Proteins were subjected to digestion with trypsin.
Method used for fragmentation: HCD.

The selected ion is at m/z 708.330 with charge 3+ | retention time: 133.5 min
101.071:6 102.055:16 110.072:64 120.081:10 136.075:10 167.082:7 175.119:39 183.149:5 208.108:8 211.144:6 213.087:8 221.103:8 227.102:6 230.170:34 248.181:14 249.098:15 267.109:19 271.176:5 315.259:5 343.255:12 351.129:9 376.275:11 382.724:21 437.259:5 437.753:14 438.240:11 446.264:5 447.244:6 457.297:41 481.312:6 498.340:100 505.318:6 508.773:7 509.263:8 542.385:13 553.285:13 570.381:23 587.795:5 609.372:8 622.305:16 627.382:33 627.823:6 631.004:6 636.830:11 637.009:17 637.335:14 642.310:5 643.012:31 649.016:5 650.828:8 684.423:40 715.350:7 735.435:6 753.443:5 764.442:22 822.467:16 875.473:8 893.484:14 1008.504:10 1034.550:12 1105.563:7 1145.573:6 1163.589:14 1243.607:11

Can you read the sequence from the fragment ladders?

The precursor at m/z 708.330, charge 3+, has a neutral mass of 2121.968 Da.

y series, C-terminal end first, starting from the mass of water plus a proton (19.018):
y1 175.119: +156.101 = R
y 498.340: +323.221 = an unassigned stretch
y 627.382: +129.042 = E
y 764.442: +137.060 = H
y 893.484: +129.042 = E
y 1008.504: +115.020 = D
y 1105.563: +97.059 = P
The whole peptide (MH+) lies 1017.41 above the last y ion, matching an unassigned stretch

Beginning at a proton (1.007), read the b ions from the N-terminus:
b1 343.255: +342.248 = L/I with the terminal +229.16
b2 457.297: +114.042 = N
b3 570.381: +113.084 = L/I
b4 684.423: +114.042 = N

b 684.423 plus y 1105.563 differs from the neutral mass plus two protons by 334.00 = an unassigned stretch

Sequence with mass gaps: (+229.16)-LNLN[334.00 Da]PDEHE[323.221 Da]R. I and L are not distinguished.

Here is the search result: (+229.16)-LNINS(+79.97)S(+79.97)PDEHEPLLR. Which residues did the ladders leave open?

334.00 Da is S(+79.97)S(+79.97), whose residues add up to 333.997.
323.221 Da is PLL, whose residues add up to 323.221.
The peptide's calculated mass is 2121.970 Da.

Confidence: 0.99
Labelled peaks: y(1)+ 175.119, y(4)+ 498.340, y(5)+ 627.382, y(6)+ 764.442, y(6)++ 382.724, y(7)+ 893.484, y(7)++ 447.244, y(8)+ 1008.504, y(9)+ 1105.563, y(9)++ 553.285, b(1)+ 343.255, b(2)+ 457.297, b(3)+ 570.381, b(4)+ 684.423, y(2)-NH3+ 271.176, y(4)-NH3+ 481.312, y(5)-H2O+ 609.372, y(7)-H2O+ 875.473, y(7)-H2O++ 438.240, y(10)-H3PO4++ 587.795, b(5)-H3PO4+ 753.443, a(1)+ 315.259, a(3)+ 542.385, internal PL-CO 183.149, internal PL 211.144, internal PD 213.087, internal EP 227.102, internal EH-H2O 249.098, internal EH 267.109, imm(E) 102.055, imm(H) 110.072, cleaved tag 230.170